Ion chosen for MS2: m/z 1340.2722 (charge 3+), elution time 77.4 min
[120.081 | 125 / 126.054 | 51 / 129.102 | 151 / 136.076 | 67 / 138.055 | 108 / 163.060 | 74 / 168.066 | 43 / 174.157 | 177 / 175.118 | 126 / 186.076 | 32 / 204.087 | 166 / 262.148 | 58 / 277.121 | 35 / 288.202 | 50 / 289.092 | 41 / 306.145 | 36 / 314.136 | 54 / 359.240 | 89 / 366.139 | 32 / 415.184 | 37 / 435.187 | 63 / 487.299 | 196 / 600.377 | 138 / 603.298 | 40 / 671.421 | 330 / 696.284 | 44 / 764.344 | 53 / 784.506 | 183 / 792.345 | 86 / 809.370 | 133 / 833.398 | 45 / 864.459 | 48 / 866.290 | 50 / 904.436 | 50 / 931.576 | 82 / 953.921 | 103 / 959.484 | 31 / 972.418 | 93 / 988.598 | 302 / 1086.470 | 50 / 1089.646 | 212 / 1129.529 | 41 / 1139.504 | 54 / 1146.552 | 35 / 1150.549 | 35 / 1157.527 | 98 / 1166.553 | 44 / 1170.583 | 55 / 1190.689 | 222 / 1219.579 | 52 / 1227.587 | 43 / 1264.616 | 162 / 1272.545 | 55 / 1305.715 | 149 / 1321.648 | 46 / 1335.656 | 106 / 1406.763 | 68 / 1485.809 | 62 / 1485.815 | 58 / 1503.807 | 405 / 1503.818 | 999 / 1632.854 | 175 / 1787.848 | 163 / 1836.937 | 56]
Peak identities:
120.081	imm F
136.076	imm Y
175.118	y1
277.121	internal FE
288.202	y2
306.145	internal TGF
314.136	internal PTD
359.240	y3
415.184	internal PTDT
435.187	b4-18
487.299	y4
600.377	y5
671.421	y6
696.284	b6
784.506	y7
792.345	b7-17
809.370	b7
931.576	y8
972.418	b8
988.598	y9
1086.470	b9
1089.646	y10
1139.504	b10-18
1157.527	b10
1190.689	y11
1272.545	b11
1305.715	y12
1406.763	y13
1485.809	y14-18
1503.818	y14
1632.854	y15
1836.937	y17
Sequences that fit:
1. YSTTENLYNADESSMDM[Oxidation]LTGFEPTDTTGFIAIQAIR, probability 0.55
2. YSTTENLYNADESSM[Oxidation]DMLTGFEPTDTTGFIAIQAIR, probability 0.45
The peaks do not settle the modification site.
Measured neutral mass: 4017.795 Da

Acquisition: Proteolysis was carried out with trypsin.